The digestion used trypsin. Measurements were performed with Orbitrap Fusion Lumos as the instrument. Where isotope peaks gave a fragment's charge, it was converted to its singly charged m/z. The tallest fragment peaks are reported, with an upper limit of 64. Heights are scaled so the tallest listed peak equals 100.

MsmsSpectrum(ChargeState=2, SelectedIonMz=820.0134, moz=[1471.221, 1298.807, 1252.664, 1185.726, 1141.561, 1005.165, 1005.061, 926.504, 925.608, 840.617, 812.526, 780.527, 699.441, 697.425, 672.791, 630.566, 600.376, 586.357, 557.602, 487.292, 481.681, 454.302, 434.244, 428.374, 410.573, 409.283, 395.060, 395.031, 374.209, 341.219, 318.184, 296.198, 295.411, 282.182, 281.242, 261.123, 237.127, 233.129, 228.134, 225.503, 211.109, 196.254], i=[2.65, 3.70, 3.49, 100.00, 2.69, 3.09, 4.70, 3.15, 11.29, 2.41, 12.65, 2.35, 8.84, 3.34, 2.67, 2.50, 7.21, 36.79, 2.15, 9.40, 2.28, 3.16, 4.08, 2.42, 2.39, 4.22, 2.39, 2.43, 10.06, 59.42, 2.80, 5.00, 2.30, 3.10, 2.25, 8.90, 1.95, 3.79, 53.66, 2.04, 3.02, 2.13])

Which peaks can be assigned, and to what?
586.357 (y6), 699.441 (y7), 812.526 (y8), 925.608 (y9), 1185.726 (y11), 1298.807 (y12), 228.134 (b2), 341.219 (b3), 454.302 (b4), 211.109 (b2-NH3), 233.129 (int. PY-CO), 261.123 (int. PY), 282.182 (int. PIA), 374.209 (int. LPY), 487.292 (int. LLPY), 600.376 (int. PYILL), 697.425 (int. PYILLP)

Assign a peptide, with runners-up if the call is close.
INLLPYILLPIASAK [99%]

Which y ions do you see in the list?
y6, y7, y8, y9, y11 and y12.

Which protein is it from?
Protein HGH1 (HGH1, P48362), residues 254 to 268.